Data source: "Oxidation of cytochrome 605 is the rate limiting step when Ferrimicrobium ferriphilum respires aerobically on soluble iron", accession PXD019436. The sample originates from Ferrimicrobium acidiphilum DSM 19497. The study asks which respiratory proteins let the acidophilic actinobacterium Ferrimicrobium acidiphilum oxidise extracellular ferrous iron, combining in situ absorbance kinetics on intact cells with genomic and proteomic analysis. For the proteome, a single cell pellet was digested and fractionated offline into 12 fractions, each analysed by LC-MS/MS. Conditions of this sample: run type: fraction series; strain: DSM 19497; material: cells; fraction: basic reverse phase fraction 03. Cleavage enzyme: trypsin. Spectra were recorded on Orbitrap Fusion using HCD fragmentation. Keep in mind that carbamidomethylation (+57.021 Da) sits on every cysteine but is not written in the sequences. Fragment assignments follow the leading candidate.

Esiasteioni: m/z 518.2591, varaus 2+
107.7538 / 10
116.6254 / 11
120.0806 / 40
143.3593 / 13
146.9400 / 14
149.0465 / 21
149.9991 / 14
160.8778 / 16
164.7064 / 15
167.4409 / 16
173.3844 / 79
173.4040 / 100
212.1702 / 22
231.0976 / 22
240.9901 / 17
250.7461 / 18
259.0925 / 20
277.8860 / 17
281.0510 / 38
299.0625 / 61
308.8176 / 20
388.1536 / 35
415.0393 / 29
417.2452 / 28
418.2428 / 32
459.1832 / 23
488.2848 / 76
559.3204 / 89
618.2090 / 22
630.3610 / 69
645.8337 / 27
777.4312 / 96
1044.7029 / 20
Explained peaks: 120.0806 (F immonium), 231.0976 (a2), 259.0925 (b2), 388.1536 (b3-H2O), 417.2452 (y3), 459.1832 (b4-H2O), 488.2848 (y4), 559.3204 (y5), 630.3610 (y6), 777.4312 (y7)
Best hit: EEFAAALER (secure, 99%)
PTMs: none
Molecular formula: C45H70N12O16
Calculated monoisotopic mass: 1034.5033 Da
Precursor error: +0.4 ppm
Intensity explained: 44%
Source protein: Uncharacterized protein (FEAC_13990, A0A0D8FX99)
Protein positions: 226-234
Protein's organism: Ferrimicrobium acidiphilum
Neutral mass: 1034.504 Da